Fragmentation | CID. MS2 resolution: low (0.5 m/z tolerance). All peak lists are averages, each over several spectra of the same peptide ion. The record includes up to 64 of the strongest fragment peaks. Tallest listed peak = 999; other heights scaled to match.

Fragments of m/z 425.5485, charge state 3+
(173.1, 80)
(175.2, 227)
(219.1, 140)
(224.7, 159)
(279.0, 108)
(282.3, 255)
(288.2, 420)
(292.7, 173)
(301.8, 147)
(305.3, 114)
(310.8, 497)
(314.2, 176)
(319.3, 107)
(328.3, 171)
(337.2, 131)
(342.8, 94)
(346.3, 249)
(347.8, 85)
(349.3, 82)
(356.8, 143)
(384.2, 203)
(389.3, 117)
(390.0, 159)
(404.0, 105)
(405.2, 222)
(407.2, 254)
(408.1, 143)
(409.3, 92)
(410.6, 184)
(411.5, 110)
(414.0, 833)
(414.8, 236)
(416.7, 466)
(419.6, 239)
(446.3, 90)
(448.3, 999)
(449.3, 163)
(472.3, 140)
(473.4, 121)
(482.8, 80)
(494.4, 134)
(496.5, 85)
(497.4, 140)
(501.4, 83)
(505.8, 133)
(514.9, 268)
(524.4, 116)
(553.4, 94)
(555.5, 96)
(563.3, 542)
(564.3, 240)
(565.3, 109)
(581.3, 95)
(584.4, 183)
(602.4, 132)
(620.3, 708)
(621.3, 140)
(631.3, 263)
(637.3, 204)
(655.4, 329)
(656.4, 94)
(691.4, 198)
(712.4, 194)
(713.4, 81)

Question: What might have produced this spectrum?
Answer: FVHISAGDC(cam)LR
Confidence: 99%
Competing matches: nothing close

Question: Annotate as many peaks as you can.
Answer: y3 448.3 | b8(2+) 414.0 | y5 620.3 | y4 563.3 | y5(2+) 310.8 | y2 288.2 | b6 655.4 | y9(2+) 514.9 | y6(2+) 346.3 | y1 175.2 | b3 384.2 | y6 691.4 | b7 712.4 | b5 584.4 | b5(2+) 292.7 | b6(2+) 328.3 | y3 M+1 449.3 | y7(2+) 390.0 | b7(2+) 356.8 | b4 497.4 | y5 M+1 621.3 | b9(2+) 494.4 | b6 M+1 656.4 | y8(2+) 446.3 | b7 M+1 713.4

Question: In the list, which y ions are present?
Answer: y1, y2, y3, y4, y5, y6, y7, y8 and y9.

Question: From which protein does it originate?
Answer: Uridylate kinase (SPCC1795.05c, O59771), residues 29 to 39.

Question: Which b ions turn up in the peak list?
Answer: b3, b4, b5, b6, b7, b8 and b9.

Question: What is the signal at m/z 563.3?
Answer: m/z 563.3 is due to y4, that is, the last 4 residues (DCLR), charge 1+.